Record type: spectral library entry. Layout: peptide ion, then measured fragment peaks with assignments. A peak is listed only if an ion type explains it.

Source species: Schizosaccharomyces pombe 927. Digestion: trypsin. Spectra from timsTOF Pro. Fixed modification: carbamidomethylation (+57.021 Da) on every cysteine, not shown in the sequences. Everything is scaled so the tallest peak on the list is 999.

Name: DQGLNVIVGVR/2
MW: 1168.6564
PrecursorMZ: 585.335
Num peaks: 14
244.092 280 b2
284.083 58 b3-NH3
301.117 225 b3
331.207 143 y3
414.197 162 b4
430.276 216 y4
519.304 126 y10-NH3^2
543.361 464 y5
627.301 65 b6
642.427 165 y6
756.475 999 y7
869.560 94 y8
926.578 818 y9
1054.629 58 y10
Estimated probability: 99%

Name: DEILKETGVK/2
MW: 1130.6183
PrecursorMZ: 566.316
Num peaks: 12
217.081 208 a2
246.178 191 y2
330.166 141 a3
331.201 115 y6^2
404.245 253 y4
533.292 503 y5
557.813 149 prec-NH3^2
661.392 444 y6
756.462 102 y7-H2O
774.471 860 y7
887.552 134 y8
1131.623 999 prec
Estimated probability: 99%

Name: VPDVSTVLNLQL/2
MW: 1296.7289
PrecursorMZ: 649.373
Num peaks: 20
243.133 210 y2-NH3
288.154 135 int. VST
312.153 463 b3
327.202 160 int. VLN
356.221 124 y3-NH3
387.222 108 int. VSTV
401.241 95 int. STVL
411.227 205 b4
469.277 117 y4-H2O
498.251 206 b5
571.307 224 a6
581.290 747 b6-H2O
599.300 852 b6
680.360 534 b7-H2O
698.369 999 b7
783.462 139 y7-NH3
811.458 841 b8
897.501 159 a9
907.490 97 b9-H2O
925.496 773 b9
Estimated probability: 99%